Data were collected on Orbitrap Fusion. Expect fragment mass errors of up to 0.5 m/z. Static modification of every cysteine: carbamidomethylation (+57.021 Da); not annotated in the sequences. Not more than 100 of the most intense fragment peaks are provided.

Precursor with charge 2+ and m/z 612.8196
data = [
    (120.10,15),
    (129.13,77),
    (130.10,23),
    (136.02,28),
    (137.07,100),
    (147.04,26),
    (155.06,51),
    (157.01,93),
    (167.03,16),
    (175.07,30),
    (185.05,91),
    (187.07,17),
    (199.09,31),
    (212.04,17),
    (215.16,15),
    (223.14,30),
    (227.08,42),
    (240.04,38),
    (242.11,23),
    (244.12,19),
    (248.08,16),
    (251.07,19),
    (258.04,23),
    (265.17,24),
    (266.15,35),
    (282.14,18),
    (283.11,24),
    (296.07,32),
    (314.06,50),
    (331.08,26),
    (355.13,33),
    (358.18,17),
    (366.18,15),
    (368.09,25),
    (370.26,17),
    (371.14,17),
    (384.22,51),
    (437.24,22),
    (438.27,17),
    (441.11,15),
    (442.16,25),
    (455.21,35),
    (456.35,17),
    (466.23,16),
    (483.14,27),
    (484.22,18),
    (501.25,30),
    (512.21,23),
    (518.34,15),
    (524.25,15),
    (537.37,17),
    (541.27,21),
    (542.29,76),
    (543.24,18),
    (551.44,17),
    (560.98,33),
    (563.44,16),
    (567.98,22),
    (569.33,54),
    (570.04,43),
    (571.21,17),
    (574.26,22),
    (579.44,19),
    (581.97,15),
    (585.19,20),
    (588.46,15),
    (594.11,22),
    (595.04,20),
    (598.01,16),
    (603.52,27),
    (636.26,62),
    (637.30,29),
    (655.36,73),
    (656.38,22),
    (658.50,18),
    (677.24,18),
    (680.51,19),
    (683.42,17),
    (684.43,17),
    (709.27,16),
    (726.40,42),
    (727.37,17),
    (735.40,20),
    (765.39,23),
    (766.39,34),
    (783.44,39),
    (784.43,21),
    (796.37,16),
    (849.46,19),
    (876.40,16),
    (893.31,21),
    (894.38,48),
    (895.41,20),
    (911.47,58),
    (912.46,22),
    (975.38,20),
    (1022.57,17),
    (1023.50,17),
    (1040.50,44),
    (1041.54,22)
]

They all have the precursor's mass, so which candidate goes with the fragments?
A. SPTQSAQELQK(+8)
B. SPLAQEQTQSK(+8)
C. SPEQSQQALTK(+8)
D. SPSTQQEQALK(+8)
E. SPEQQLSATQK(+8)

Option E, SPEQQLSATQK(+8).

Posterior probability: 99%
Assigned peaks: y1-H2O 137.07, y1 155.06, a2 157.01, b2-H2O 167.03, b2 185.05, y2-H2O 265.17, y2 283.11, b3-H2O 296.07, b3 314.06, y3-H2O 366.18, y3 384.22, y4-H2O 437.24, b4 442.16, y4 455.21, y5-H2O 524.25, y5 542.29, y5 isotope 543.24, y10++ 569.33, y6 655.36, y6 isotope 656.38, y7-H2O 765.39, y7 783.44, y7 isotope 784.43, y8 911.47, y8 isotope 912.46, y9-NH3 1023.50, y9 1040.50, y9 isotope 1041.54